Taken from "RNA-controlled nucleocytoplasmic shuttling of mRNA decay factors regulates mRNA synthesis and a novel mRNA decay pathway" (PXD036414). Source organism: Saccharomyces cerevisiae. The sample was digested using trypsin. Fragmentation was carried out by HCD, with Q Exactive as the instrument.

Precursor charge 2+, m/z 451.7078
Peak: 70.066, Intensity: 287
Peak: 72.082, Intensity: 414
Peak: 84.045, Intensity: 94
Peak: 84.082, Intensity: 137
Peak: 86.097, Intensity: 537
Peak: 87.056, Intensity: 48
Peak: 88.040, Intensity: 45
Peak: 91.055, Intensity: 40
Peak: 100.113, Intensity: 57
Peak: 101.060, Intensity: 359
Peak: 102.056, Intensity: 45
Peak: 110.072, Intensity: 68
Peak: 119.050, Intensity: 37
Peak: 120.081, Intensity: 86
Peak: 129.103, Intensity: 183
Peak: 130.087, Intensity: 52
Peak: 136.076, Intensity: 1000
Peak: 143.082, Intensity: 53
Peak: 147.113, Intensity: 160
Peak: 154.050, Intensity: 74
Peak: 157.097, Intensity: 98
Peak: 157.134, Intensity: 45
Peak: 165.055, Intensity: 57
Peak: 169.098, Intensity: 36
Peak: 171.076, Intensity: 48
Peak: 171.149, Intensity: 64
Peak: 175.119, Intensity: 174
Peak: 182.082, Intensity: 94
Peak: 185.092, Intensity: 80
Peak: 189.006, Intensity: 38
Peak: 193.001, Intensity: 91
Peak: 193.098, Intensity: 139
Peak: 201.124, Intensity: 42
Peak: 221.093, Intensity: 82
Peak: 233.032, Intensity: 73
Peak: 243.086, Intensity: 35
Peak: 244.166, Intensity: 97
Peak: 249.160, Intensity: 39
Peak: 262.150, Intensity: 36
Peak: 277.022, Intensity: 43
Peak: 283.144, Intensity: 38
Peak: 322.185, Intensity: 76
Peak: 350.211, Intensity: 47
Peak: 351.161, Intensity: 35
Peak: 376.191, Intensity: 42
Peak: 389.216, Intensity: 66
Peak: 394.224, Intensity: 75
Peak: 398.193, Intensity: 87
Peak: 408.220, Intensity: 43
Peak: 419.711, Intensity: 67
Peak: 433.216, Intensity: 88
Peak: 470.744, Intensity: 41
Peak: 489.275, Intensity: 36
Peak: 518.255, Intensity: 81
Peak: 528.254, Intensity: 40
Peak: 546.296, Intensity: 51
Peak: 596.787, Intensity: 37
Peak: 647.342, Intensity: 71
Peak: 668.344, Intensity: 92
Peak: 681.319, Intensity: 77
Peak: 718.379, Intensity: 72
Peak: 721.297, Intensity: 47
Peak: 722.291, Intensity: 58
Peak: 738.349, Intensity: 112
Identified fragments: 175.119 y1 +R | 389.216 y3 +VD | 518.255 y4 +E | 681.319 y5 +Y | 738.349 y6 +G | 221.093 b2 +YG | 193.098 a2 | 72.082 immonium V | 84.045 immonium E-H2O | 88.040 immonium D | 102.056 immonium E | 136.076 immonium Y
Sequence: YGYEVDR via the M+1 peak - 0.75 / SM(+15.99)FYNPK - 0.15
Neutral mass: 901.401 Da (M+1 peak)